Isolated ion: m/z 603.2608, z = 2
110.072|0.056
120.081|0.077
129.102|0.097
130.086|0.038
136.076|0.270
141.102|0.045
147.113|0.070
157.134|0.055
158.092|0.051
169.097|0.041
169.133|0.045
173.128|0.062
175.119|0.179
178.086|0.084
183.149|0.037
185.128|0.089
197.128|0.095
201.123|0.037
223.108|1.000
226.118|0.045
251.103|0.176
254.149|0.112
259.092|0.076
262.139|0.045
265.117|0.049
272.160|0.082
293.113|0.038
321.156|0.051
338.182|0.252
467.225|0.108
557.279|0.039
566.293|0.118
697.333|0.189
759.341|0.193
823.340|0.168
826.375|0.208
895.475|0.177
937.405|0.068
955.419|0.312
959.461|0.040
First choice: SYEEMVEYR 0.99
Theoretical neutral mass: 1204.5070 Da
Explained intensity: 63%
Measured neutral mass: 1204.507 Da
Fragment matches: 175.12 is y1, 338.18 is y2, 467.23 is y3, 566.29 is y4, 697.33 is y5, 826.38 is y6, 955.42 is y7, 251.10 is b2, 158.09 is y1-NH3, 321.16 is y2-NH3, 937.41 is y7-H2O, 223.11 is a2, 259.09 is EE internal, 265.12 is YE-CO internal, 293.11 is YE internal, 136.08 is imm. Y

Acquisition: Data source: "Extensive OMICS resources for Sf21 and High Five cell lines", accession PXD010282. The study's record names Spodoptera frugiperda and Trichoplusia ni. Conditions of this sample: strain: Sf21; material: cells; extract: tryptic peptides, high pH reversed-phase prefractionated; method: MaxQuant Andromeda peak list, HCD FTMS. Cleaved with trypsin. Multiply charged fragments may be listed at their singly charged m/z, since the data were charge-deconvoluted.